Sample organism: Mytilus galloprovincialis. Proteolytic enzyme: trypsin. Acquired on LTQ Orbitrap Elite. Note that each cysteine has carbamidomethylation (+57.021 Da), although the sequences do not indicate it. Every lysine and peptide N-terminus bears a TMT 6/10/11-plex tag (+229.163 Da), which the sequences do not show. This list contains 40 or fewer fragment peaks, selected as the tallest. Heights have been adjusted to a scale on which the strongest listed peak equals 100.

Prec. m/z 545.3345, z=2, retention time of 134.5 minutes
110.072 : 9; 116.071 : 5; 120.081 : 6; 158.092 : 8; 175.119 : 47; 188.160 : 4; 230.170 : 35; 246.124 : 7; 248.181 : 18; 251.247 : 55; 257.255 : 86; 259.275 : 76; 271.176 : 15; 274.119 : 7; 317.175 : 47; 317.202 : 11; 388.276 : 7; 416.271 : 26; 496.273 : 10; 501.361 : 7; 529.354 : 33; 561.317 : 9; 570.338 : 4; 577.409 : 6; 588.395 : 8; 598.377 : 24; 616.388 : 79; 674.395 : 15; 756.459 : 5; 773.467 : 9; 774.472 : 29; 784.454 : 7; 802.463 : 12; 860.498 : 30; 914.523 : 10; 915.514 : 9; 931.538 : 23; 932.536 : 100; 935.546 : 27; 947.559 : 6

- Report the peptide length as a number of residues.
  Peptide length = 7 residues.

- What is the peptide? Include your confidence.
  SVISWIR (very high, 99%)

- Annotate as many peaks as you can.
  158.092: y1-NH3
175.119: y1
230.170: cleaved tag
271.176: y2-NH3
317.202: b1
388.276: a2
416.271: b2
501.361: a3
529.354: b3
561.317: y4
588.395: a4
598.377: b4-H2O
616.388: b4
674.395: y5
773.467: y6
774.472: a5
784.454: b5-H2O
802.463: b5

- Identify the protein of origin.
  Alpha-mannosidase (MGAL_10B028265, A0A8B6FCA2), residues 389 to 395.

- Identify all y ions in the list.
  y1, y4, y5 and y6.